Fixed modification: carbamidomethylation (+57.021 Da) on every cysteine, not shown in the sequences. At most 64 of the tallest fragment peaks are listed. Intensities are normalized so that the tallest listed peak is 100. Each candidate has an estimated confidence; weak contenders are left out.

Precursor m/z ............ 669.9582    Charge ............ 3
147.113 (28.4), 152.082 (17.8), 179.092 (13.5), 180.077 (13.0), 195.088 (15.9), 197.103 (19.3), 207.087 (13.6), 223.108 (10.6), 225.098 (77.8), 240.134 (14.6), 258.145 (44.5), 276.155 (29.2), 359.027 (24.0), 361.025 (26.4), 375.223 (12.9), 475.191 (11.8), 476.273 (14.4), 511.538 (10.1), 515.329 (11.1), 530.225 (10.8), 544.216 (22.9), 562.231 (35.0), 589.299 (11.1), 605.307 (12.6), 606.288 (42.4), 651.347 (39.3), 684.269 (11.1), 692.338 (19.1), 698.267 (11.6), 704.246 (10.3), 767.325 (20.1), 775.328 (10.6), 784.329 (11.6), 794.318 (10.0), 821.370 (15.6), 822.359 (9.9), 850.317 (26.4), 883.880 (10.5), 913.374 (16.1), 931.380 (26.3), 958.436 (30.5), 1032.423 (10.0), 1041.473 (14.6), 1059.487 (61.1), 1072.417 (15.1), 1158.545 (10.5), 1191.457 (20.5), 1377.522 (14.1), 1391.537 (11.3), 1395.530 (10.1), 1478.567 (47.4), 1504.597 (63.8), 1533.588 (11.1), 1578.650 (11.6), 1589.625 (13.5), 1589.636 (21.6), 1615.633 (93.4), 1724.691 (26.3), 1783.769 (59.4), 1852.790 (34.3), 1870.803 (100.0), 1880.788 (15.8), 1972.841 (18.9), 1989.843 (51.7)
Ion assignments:
147.113	y1
195.088	internal GH
197.103	a2
207.087	b2-H2O
225.098	b2
258.145	y2-H2O
276.155	y2
375.223	y3
475.191	b4
476.273	y4
544.216	b5-H2O
562.231	b5
698.267	b12²⁺
704.246	b6-H2O
767.325	y13²⁺
821.370	y7
850.317	b7
883.880	y15-NH3²⁺
931.380	b16²⁺
958.436	y8
1032.423	b9-H2O
1041.473	y9-H2O
1059.487	y9
1158.545	y10
1377.522	b12-H2O
1395.530	b12
1615.633	b14-H2O
1783.769	y15
1852.790	y16-H2O
1870.803	y16
Best hit: HSSYSCQVTHEGHTVEK plus a sodium ion in place of a proton (+21.982 Da), site not determined
Est. probability: 0.90
Could also be: n/a
Neutral mass: 2006.853 Da

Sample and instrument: The sample is from Rattus norvegicus. Recorded for this sample: material: bone marrow mesenchymal stem cells (lysate); pull-down: anti-IPO7 antibody; extract: immunoprecipitate. Proteolysis: trypsin. Recorded on Q Exactive. Where isotope peaks gave a fragment's charge, it was converted to its singly charged m/z.